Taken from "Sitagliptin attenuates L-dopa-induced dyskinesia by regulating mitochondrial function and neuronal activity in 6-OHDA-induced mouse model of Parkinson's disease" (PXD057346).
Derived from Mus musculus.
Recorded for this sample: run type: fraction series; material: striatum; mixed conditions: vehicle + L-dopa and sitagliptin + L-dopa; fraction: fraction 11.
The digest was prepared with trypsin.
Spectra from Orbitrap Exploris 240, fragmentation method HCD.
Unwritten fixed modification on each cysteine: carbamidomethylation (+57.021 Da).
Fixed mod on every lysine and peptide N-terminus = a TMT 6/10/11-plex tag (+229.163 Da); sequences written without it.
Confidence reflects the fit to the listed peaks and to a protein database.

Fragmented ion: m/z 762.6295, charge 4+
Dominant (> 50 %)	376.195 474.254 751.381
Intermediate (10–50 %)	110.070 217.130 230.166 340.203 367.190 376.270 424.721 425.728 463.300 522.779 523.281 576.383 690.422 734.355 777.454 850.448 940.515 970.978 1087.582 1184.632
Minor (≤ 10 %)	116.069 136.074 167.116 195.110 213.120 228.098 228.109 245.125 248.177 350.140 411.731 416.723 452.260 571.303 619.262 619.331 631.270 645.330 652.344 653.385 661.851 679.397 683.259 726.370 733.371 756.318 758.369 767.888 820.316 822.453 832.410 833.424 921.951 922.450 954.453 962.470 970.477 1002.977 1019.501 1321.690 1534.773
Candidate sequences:
* RSYDVPPPPM(+15.99)EPDHPFYSNISK - 0.99
Mods: oxidation on M10
Chemical formula: C133[13C]8H209N31[15N]2O40S
Intensity explained: 79%
Backbone bonds with an ion: 14 of 21
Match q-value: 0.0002
Protein match: Phosphoglycerate mutase 1 (Pgam1, Q9DBJ1)
Organism: Mus musculus
Residues the ladder does not order: R1-D4, P9-D13
What each peak is: 376.195 [b4^2+] | 751.381 [b4] | 474.254 [b6^2+] | 110.070 [immonium H] | 463.300 [y2] | 850.448 [b5] | 1184.632 [y8] | 777.454 [y5] | 425.728 [b5^2+] | 230.166 [whole tag] | 940.515 [y6] | 523.281 [b7^2+ isotope] | 522.779 [b7^2+] | 367.190 [b4-18^2+] | 734.355 [b4-17] | 690.422 [y4] | 376.270 [y1] | 217.130 [internal-PF-28] | 576.383 [y3] | 1087.582 [y7] | 245.125 [internal-PF] | 571.303 [b8^2+] | 136.074 [immonium Y] | 833.424 [b5-17] | 350.140 [internal-PDH] | 733.371 [b4-18] | 652.344 [y9-18^2+] | 1321.690 [y9] | 683.259 [internal-PPM(+15.99)EPD] | 195.110 [internal-PP] | 619.331 [b3-17] | 416.723 [b5-18^2+] | 167.116 [internal-PP-28] | 822.453 [a5] | 758.369 [p-17^4+]